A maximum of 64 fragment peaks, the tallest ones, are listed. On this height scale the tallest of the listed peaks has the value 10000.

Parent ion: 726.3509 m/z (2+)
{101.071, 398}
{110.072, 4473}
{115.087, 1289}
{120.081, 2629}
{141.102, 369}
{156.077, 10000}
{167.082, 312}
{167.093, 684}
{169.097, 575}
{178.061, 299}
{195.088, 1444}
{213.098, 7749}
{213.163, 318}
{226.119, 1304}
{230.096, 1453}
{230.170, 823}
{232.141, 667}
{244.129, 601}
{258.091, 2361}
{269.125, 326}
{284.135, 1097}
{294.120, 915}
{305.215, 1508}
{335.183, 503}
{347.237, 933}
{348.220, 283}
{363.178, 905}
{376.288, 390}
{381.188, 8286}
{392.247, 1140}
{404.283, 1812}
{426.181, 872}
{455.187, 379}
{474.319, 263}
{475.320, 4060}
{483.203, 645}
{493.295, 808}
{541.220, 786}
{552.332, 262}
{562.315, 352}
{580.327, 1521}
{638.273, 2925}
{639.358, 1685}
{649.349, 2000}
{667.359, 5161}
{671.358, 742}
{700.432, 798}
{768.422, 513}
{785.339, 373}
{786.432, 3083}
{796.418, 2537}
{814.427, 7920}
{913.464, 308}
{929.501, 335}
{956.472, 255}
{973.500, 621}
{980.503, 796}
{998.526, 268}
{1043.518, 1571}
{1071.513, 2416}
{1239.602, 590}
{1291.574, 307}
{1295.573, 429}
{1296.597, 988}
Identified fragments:
156.077 y1
213.098 y2
284.135 y3
381.188 y4
541.220 y5
638.273 y6
785.339 y7
392.247 b1
493.295 b2
580.327 b3
667.359 b4
814.427 b5
1071.513 b7
1239.602 b9
195.088 y2-H2O
363.178 y4-H2O
562.315 b3-H2O
649.349 b4-H2O
796.418 b5-H2O
552.332 a3
786.432 a5
1043.518 a7
141.102 internal PA-CO
169.097 internal PA
226.119 internal PAG
230.096 internal PC(cam)-CO
258.091 internal PC(cam)
426.181 internal PC(cam)PA
483.203 internal PC(cam)PAG
110.072 immonium H
120.081 immonium F
305.215 cleaved tag
Interpretation: (tmtpro)-STSSFPC(cam)PAGH [secure]
Modifications: a TMTpro tag on the N-terminus and carbamidomethylation on C7 | Formula: C56[13C]7H95N15[15N]2O20S | Error: +2.5 ppm | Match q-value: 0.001 | Organism: Homo sapiens | Observed mass: 1450.687 Da | Termini: one end was not made by the enzyme

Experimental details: Organism of origin: Homo sapiens. Sample details: material: cells; health: childhood B cell precursor acute lymphoblastic leukemia; extract: soluble protein after heat treatment; fraction: 55. For digestion, trypsin was used. Fragmentation by HCD; spectra measured on Q Exactive HF.